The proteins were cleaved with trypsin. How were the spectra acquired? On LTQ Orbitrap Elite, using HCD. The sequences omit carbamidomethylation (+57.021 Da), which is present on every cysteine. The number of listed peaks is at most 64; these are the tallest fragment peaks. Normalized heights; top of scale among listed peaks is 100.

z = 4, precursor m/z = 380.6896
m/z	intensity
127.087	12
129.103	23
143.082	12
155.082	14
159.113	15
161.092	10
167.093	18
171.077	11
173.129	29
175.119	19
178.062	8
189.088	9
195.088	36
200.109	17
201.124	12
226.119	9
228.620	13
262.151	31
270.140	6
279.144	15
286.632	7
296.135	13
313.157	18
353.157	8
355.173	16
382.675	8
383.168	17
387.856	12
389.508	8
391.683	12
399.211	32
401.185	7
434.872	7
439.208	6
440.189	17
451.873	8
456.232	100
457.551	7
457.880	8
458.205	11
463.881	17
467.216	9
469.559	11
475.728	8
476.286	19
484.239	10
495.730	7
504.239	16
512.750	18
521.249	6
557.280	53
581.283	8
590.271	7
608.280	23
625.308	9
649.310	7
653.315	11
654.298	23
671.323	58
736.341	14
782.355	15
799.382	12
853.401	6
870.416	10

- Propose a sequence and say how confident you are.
  - LSTGHGPAQNTGHSR, 99%

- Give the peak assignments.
  127.087 (int(GP-CO)) | 155.082 (int(GP)) | 161.092 (int(ST-CO)) | 167.093 (int(GH-CO)) | 171.077 (int(ST-H2O)) | 173.129 (a2+) | 175.119 (y1+) | 189.088 (int(ST)) | 195.088 (int(GH)) | 200.109 (y3++) | 201.124 (b2+) | 226.119 (int(GPA)) | 228.620 (y4++) | 262.151 (y2+) | 270.140 (y5-H2O++) | 279.144 (y5++) | 296.135 (int(TGH)) | 353.157 (int(TGHG)) | 383.168 (int(STGH)) | 387.856 (y11+++) | 391.683 (y7-NH3++) | 399.211 (y3+) | 439.208 (y4-NH3+) | 456.232 (y4+) | 469.559 (y14+++) | 475.728 (y9-NH3++) | 484.239 (y9++) | 504.239 (y10-NH3++) | 512.750 (y10++) | 557.280 (y5+) | 581.283 (y11++) | 653.315 (y6-H2O+) | 654.298 (y6-NH3+) | 671.323 (y6+) | 782.355 (y7-NH3+) | 799.382 (y7+) | 853.401 (y8-NH3+) | 870.416 (y8+)

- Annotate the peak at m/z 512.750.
  What appears at m/z 512.750 is y10++, namely the last 10 residues (GPAQNTGHSR), charge 2+.